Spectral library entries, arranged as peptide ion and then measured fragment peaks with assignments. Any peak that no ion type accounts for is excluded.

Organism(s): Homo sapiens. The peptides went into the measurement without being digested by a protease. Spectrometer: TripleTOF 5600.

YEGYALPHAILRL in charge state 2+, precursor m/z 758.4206
<pre>
136.073 30.6 immonium Y
265.122 21.3 a2
288.206 11.9 y2
293.110 17.4 b2
332.124 14.0 b3-H2O
350.131 11.2 b3
401.287 14.8 y3
421.171 9.4 internal EGYA
585.403 14.6 y5
819.523 100.0 y7
932.611 18.9 y8
1003.641 15.4 y9
1223.714 9.3 y11
</pre>
Probability correct: 99%